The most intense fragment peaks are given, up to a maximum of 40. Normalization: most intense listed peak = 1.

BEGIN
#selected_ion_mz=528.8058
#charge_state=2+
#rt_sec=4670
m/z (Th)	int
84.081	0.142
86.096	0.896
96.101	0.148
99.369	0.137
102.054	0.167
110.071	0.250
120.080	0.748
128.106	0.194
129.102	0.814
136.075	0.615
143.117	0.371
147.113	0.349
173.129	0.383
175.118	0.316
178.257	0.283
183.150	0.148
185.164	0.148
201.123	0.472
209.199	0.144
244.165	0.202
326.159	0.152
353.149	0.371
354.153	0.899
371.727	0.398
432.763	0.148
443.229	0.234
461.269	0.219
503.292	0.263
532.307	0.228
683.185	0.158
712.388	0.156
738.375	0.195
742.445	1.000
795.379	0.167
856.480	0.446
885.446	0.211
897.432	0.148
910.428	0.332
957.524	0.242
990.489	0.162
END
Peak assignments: y1 +K at 147.11, y4 +SLN at 461.27, y5 +A at 532.31, y7 +PL at 742.45, y7++ at 371.73, y8 +N at 856.48, y9 +T at 957.52, b2 +VT at 201.12, y1-H2O at 129.10, a2 at 173.13, Imm-K-NH3 at 84.08, Imm-L/I at 86.10
Best candidate: VTNPLASLNK
Posterior probability: 99%
Competing matches: none
PTMs: none; Calculated mass: 1055.5975 Da; Bonds covered: 6 of 9; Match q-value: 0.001; Precursor neutral mass: 1055.597 Da

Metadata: Sample conditions: organism: Saccharomyces cerevisiae. For digestion, trypsin was used. Frag. method: HCD.